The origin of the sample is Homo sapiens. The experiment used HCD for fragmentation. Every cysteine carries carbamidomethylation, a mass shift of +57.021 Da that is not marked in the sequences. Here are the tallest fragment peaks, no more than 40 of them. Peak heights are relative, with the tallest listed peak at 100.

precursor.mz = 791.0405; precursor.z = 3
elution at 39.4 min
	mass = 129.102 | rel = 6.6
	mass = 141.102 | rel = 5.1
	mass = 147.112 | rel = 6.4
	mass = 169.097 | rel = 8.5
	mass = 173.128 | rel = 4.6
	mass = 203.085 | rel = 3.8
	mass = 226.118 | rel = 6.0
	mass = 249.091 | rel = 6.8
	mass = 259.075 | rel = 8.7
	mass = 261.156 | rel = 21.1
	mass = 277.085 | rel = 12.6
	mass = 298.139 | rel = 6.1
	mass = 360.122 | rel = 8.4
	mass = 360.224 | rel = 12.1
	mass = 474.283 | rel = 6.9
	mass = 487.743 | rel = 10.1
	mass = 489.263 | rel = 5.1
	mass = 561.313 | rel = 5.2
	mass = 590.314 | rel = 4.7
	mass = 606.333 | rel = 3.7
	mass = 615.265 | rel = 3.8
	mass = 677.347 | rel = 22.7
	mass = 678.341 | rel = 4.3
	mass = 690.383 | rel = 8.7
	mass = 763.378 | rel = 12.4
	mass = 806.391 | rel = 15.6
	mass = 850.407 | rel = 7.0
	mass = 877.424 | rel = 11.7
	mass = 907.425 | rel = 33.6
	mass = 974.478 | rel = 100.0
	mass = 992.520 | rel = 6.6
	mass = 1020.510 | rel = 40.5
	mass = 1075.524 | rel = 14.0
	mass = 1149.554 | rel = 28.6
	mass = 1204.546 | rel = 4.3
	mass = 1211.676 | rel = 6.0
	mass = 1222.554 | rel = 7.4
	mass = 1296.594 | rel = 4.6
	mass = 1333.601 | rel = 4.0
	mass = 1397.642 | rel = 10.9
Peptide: RGLFSSDSGIEM[Oxidation]TPAESTEVNK (secure, 99%)
Mods: oxidation on M12 | Error: -0.5 ppm | Explained intensity: 91% | Source protein: Reticulon-1 (RTN1, Q16799) | Position in protein: 159-180 | Precursor neutral mass: 2370.100 Da | Stretches of unproven order: R1-F4, S6-D7
Fragment ions: 147.11 y1; 261.16 y2; 360.22 y3; 489.26 y4; 590.31 y5; 677.35 y6; 806.39 y7; 877.42 y8; 974.48 y9; 487.74 y9 2+; 1075.52 y10; 1222.55 y11; 474.28 b4; 561.31 b5; 763.38 b7; 850.41 b8; 907.43 b9; 1020.51 b10; 1149.55 b11; 1296.59 b12; 1397.64 b13; 129.10 y1-H2O; 1204.55 y11-H2O; 1333.60 y12-H2O; 992.52 a10; 141.10 internal-PA-CO; 169.10 internal-PA; 249.09 internal-M[Oxidation]T; 259.08 internal-EM[Oxidation]-H2O; 277.09 internal-EM[Oxidation]; 298.14 internal-PAE; 615.27 internal-PAESTE